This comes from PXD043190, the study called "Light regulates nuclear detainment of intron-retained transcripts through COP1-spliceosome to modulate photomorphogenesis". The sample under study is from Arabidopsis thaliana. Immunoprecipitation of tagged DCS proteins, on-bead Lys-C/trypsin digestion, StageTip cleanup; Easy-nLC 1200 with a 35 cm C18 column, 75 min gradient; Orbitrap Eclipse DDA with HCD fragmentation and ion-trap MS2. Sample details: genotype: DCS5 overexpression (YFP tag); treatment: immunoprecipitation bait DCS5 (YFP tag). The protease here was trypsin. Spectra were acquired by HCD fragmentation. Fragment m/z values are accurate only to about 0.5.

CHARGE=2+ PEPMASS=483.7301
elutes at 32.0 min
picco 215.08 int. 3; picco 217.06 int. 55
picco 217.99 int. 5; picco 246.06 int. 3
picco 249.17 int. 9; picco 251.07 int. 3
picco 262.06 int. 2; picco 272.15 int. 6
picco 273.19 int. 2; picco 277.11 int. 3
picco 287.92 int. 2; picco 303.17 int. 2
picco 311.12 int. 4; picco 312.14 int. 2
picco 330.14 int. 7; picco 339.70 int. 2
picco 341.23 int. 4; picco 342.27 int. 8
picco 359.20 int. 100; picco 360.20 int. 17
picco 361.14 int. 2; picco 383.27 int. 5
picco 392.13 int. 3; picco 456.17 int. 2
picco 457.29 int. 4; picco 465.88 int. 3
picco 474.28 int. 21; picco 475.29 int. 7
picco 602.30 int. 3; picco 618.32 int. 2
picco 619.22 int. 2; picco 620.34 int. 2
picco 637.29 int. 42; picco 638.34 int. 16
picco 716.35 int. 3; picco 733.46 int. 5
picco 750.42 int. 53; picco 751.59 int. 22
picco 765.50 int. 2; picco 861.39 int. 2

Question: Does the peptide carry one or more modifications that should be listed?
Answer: No reportable modification.

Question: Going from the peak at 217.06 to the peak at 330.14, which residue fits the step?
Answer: The spacing comes out at 113.08. That corresponds to leucine or isoleucine (L/I), residue mass 113.08.

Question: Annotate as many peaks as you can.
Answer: y2 +SR at 262.06 | y3 +P at 359.20 | y4 +D at 474.28 | y5 +Y at 637.29 | y6 +L at 750.42 | b2 +SE at 217.06 | b3 +L at 330.14 | y3-18 at 341.23 | y3-17 at 342.27 | y4-18 at 456.17 | y4-17 at 457.29 | y7-18 at 861.39 | y3+i at 360.20 | y5+i at 638.34 | y6+i at 751.59

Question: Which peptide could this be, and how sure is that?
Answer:
#1 SELYDPSR [99%]

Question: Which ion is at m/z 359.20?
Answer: The annotation at m/z 359.20 is y3, which stands for the last 3 residues (PSR), charge 1+.

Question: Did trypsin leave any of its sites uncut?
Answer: No missed sites.

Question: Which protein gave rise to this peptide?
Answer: Ubiquitin C-terminal hydrolase 12 (UBP12, Q9FPT1), residues 158 to 165; number of other genes with the same peptide: 2.